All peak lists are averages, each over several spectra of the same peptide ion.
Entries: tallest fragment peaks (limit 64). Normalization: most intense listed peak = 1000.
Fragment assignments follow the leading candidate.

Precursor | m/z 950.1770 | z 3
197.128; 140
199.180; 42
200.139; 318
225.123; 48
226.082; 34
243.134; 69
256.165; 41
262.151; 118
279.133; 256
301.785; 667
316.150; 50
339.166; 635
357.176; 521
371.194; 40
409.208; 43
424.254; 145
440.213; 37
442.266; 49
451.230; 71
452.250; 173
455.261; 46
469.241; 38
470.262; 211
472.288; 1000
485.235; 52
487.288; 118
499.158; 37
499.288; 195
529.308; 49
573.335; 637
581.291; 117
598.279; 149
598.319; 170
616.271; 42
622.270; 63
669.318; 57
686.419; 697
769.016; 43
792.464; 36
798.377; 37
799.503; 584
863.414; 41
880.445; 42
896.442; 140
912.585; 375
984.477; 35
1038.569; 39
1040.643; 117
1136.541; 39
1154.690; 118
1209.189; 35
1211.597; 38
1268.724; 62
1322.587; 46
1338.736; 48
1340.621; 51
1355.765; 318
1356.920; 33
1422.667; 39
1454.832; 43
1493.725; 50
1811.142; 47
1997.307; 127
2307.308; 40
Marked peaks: 262.151 is y2 +SR | 472.288 is y4 +PI | 573.335 is y5 +T | 686.419 is y6 +L | 799.503 is y7 +I | 912.585 is y8 +L | 1040.643 is y9 +Q | 1154.690 is y10 +N | 1268.724 is y11 +N | 1355.765 is y12 +S | 1454.832 is y13 +V | 243.134 is b2 +EL | 357.176 is b3 +N | 470.262 is b4 +L | 598.319 is b5 +Q | 880.445 is b8 +PGQ | 455.261 is y4-NH3 | 1338.736 is y12-NH3 | 225.123 is b2-H2O | 339.166 is b3-H2O | 452.250 is b4-H2O | 581.291 is b5-NH3 | 442.266 is a4 | 316.150 is SVE internal | 469.241 is PGQSV internal | 598.279 is PGQSVE internal
Ranking:
1. ELNLQPGQSVEAQVSNNQLILTPISR (firm)
Modified residues: none; Formula: C122H206N36O42; Calculated mass: 2847.5090 Da; Bond coverage: 16 of 25; Residues whose order the peaks leave open: E1-L2, P6-Q8, S9-Q13, P23-I24, S25-R26

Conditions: Sampled organism(s): Escherichia coli. Peptide fragmentation: HCD.